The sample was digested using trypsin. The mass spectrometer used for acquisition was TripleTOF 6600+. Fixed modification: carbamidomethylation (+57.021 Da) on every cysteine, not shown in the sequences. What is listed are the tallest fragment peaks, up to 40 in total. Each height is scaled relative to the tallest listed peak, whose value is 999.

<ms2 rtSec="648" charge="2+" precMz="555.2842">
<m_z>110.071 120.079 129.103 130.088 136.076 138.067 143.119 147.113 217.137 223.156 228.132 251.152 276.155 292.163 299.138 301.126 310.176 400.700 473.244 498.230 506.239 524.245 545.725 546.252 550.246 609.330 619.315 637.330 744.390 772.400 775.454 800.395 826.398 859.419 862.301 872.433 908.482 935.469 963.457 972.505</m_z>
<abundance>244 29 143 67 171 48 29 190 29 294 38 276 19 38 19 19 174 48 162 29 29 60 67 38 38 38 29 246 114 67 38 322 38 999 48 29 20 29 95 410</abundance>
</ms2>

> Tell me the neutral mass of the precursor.
M = (m/z − 1.00728) × 2 = 1108.554 Da.

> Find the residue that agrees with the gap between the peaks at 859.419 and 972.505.
The gap comes to 113.086. The residue that fits is leucine or isoleucine (L/I), residue mass 113.084.

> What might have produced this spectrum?
HIDSAIYYK
Probability correct: 99%

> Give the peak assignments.
110.071	imm(H)
129.103	y1-18
130.088	y1-17
136.076	imm(Y)
147.113	y1
223.156	a2
251.152	b2
310.176	y2
400.700	b7^2+
473.244	y3
506.239	b5-18
524.245	b5
619.315	b6-18
637.330	b6
744.390	y6
772.400	a7
800.395	b7
859.419	y7
963.457	b8
972.505	y8

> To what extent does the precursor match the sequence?
Compared with the calculated m/z (555.2849), the error amounts to -1.3 ppm.